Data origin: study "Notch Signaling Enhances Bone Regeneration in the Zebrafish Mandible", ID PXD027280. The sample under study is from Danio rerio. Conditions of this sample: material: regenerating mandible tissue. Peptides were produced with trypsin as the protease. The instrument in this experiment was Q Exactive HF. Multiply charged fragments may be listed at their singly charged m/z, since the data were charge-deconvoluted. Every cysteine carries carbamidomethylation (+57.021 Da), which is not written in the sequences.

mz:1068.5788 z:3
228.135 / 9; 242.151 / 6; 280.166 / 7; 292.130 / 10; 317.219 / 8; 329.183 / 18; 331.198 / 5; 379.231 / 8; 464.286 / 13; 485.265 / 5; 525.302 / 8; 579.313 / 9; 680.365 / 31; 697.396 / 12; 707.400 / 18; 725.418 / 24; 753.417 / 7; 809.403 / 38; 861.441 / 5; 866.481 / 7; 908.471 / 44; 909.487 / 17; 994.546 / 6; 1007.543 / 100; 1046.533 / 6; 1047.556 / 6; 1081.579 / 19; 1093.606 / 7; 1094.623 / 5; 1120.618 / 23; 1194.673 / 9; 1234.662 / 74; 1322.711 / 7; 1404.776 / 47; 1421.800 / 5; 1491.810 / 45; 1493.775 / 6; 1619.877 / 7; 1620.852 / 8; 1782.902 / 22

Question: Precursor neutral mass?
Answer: 3202.715 Da, from (m/z − 1.00728) × 3.

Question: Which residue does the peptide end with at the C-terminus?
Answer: K (lysine).

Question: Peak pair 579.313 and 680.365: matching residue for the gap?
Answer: The peaks are 101.052 apart, matching threonine (T) with residue mass 101.048.

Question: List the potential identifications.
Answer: TNLPVTVGEGLIQVYQSGINIVVETDFGLK
How sure: near certain

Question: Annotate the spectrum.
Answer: 317.219: y3; 464.286: y4; 579.313: y5; 680.365: y6; 809.403: y7; 908.471: y8; 1007.543: y9; 1120.618: y10; 1234.662: y11; 1404.776: y13; 1491.810: y14; 1619.877: y15; 1782.902: y16; 329.183: b3; 525.302: b5; 725.418: b7; 1081.579: b11; 1194.673: b12; 1322.711: b13; 1421.800: b14; 707.400: b7-H2O; 228.135: int. NL; 242.151: int. IQ; 292.130: int. YQ